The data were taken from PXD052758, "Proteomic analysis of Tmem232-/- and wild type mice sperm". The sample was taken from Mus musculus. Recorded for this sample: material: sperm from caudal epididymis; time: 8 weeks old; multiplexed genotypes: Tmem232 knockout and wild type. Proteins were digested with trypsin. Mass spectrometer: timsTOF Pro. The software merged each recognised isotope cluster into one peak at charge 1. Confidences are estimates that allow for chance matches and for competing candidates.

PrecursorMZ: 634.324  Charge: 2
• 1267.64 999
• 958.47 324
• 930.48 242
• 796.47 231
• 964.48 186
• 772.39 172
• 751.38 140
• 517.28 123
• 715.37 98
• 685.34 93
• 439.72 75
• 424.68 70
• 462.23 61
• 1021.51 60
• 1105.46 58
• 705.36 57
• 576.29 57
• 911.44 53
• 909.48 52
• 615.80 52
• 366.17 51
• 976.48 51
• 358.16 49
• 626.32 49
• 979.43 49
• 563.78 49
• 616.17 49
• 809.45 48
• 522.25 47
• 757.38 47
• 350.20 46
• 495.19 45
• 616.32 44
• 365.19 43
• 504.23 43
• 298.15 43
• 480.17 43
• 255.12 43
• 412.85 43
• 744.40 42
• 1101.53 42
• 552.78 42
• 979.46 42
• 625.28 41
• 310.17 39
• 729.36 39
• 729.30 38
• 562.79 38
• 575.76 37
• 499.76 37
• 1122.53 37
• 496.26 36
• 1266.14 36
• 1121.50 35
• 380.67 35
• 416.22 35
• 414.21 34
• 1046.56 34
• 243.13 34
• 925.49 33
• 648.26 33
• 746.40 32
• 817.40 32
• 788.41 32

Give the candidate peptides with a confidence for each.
{"TTTGRPTGWYK": "99%"}

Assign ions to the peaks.
310.17 (y2 +YK); 496.26 (y3 +W); 751.38 (y6 +PTG); 964.48 (y8 +GR); 517.28 (b5); 715.37 (b7 +PT); 772.39 (b8 +G); 958.47 (b9 +W); 744.40 (a8); 930.48 (a9); 1267.64 (precursor)

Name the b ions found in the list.
b5, b7, b8 and b9.

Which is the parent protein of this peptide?
N-sulfoglucosamine sulfohydrolase (Sgsh, Q9JHK6), residues 415 to 425.

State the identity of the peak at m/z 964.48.
Identity of m/z 964.48: y8 - the last 8 residues (GRPTGWYK), charge 1+.